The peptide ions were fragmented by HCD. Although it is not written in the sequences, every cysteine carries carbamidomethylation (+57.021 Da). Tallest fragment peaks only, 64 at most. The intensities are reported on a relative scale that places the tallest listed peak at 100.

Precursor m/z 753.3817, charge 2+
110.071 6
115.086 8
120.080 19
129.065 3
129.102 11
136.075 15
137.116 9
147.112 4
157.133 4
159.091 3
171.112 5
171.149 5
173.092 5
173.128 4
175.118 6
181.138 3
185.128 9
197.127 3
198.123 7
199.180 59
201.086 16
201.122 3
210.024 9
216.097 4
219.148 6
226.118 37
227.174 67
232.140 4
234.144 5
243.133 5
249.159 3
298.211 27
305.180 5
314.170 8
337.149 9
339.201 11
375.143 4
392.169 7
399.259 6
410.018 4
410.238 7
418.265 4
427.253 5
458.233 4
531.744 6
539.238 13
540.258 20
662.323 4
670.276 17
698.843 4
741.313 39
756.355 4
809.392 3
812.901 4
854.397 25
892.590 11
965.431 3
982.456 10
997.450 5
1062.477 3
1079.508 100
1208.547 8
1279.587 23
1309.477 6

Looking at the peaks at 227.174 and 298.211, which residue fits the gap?
The spacing comes out at 71.037. That corresponds to alanine (A), residue mass 71.037.

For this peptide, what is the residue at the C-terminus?
Arginine, R.

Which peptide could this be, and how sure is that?
LLAEPQIAMFCGR, 99%

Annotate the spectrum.
y9 at 1079.508; b2 at 227.174; a2 at 199.180; y6 at 741.313; int PQ at 226.118; b3 at 298.211; y7 at 854.397; y11 at 1279.587; y9^2+ at 540.258; F immonium at 120.080; y5 at 670.276; int AE at 201.086; y4 at 539.238; int PQI at 339.201; y8 at 982.456; int LA at 185.128; y10 at 1208.547; int LAE at 314.170; int PQIA at 410.238; int PQ-CO at 198.123; y3 at 392.169; y1 at 175.118; y9-NH3^2+ at 531.744; a4 at 399.259; b4 at 427.253; int AE-CO at 173.092; y3-NH3 at 375.143; y2 at 232.140; int LA-CO at 157.133; y8-NH3 at 965.431; y9-NH3 at 1062.477

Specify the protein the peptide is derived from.
Amyloid-beta precursor protein (APP, P05067), residues 28 to 40.

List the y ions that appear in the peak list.
y1, y2, y3, y4, y5, y6, y7, y8, y9, y10 and y11.